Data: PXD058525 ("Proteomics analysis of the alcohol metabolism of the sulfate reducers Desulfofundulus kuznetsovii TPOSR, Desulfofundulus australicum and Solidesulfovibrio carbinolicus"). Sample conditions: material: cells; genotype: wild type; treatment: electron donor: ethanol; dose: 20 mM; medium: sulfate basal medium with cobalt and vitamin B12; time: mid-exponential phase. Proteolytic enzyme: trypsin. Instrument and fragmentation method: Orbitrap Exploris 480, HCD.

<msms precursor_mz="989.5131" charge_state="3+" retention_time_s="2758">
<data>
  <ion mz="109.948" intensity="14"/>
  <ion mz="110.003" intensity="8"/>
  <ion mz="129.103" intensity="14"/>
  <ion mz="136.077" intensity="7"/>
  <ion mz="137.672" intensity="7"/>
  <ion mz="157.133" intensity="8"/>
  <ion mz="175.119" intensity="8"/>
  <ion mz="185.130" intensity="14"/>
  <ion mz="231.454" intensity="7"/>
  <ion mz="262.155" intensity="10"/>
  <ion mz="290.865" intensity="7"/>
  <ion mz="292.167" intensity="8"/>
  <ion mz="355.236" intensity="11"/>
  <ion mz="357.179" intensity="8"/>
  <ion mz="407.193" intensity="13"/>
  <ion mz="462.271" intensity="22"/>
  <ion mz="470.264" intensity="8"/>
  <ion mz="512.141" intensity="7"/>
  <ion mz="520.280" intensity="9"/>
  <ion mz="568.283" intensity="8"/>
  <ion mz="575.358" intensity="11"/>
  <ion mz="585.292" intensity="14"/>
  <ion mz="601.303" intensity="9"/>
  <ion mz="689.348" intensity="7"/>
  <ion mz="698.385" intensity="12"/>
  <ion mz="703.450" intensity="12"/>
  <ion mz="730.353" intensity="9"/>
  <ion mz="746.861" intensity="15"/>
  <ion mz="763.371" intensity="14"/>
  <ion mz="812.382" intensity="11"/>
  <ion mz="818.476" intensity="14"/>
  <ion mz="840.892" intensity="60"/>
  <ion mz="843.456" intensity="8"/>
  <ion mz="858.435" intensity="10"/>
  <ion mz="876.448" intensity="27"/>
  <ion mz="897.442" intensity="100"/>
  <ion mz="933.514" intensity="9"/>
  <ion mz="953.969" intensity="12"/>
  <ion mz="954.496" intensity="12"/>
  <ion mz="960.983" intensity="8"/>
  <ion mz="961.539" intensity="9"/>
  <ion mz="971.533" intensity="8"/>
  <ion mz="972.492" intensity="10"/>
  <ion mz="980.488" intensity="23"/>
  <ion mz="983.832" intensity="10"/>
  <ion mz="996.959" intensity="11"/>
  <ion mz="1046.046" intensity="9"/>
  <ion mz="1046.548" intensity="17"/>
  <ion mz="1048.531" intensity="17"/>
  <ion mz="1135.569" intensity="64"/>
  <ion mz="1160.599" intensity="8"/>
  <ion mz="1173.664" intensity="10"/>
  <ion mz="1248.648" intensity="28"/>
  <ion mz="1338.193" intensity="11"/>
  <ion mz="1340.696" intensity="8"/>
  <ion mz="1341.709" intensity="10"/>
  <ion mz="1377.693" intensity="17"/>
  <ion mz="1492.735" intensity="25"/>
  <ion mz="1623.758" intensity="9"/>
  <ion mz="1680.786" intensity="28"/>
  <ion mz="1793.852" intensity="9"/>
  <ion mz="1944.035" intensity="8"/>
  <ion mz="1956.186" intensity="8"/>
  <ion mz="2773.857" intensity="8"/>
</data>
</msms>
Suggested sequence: YKDLQDIIAILGMDELSDDDKLTVSR
Certainty: confident
Other possibilities: none found
PTMs: none
Molecular formula: C128H212N32O46S
Theoretical neutral mass: 2965.4954 Da
Error: +7.4 ppm
Intensity explained: 78%
Bonds covered: 21 of 25
Protein match: ATP synthase subunit beta (atpD, A0A4P6I4U9)
Residues: 378-403
Residues the ladder does not order: Y1-K2, Q5-D6, I8-A9, T23-V24
Explained peaks: y1+ +R = 175.119; y2+ +S = 262.155; y4+ +TV = 462.271; y5+ +L = 575.358; y6+ +K = 703.450; y7+ +D = 818.476; y8+ +D = 933.514; y9+ +D = 1048.531; y10+ +S = 1135.569; y10++ = 568.283; y11+ +L = 1248.648; y12+ +E = 1377.693; y12++ = 689.348; y13+ +D = 1492.735; y13++ = 746.861; y14+ +M = 1623.758; y14++ = 812.382; y15+ +G = 1680.786; y15++ = 840.892; y16+ +L = 1793.852; y16++ = 897.442; y17++ +I = 953.969; y19++ +IA = 1046.046; y24++ = 1338.193; b2+ +YK = 292.167; b3+ +D = 407.193; b4+ +L = 520.280; b6+ +QD = 763.371; b7+ +I = 876.448; b10+ +IAI = 1173.664; y18-H2O++ = 980.488; b7-H2O+ = 858.435; b8-H2O+ = 971.533; b8-NH3+ = 972.492; prec-NH3+++ = 983.832; internal IA-CO = 157.133; internal IA = 185.130; internal AILG = 355.236; internal DLQ = 357.179; internal LQDI = 470.264; imm(Y) = 136.077; y19++ isotope = 1046.548